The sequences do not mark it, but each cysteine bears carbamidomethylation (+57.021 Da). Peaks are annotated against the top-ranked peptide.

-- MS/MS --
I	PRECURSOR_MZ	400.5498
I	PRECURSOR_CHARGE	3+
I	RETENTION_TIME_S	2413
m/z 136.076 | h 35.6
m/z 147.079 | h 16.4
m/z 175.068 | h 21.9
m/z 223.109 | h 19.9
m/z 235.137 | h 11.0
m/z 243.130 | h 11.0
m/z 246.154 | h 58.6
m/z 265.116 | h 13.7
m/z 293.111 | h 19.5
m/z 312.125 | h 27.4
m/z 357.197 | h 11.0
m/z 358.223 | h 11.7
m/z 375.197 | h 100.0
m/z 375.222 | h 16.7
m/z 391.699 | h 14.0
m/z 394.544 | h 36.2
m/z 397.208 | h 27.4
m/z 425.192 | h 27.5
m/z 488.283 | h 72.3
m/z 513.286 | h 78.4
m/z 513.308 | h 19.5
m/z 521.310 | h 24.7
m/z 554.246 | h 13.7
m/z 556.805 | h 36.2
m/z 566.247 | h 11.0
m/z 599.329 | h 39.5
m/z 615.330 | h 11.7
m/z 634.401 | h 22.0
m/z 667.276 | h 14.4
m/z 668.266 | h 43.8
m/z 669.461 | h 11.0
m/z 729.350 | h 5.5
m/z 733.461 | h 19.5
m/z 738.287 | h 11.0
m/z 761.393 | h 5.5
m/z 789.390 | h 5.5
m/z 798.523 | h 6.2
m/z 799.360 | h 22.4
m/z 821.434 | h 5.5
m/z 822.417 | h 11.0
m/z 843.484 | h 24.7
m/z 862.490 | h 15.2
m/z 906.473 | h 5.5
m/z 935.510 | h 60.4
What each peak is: 513.286: y8²⁺, 394.544: precursor-H2O³⁺, 556.805: y9²⁺, 136.076: imm Y, 521.310: y4, 634.401: y5, 175.068: b2, 733.461: y6, 147.079: a2, 862.490: y7, 566.247: b5, 669.461: y6-CH4SO
Interpretation: SSYEVLVM[Oxidation]KK (99%)
Modifications: oxidation on M8 | Formula: C53H90N12O17S | Backbone bonds with an ion: 6 of 9 | Stretches of unproven order: V7-K10

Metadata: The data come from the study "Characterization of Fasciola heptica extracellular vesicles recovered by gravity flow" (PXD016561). Source species: Fasciola hepatica. Recorded for this sample: material: extracellular vesicles from excretory-secretory products; time: adult stage, 5 h culture; extract: gravity flow dialysis isolation. Proteins were proteolysed with trypsin.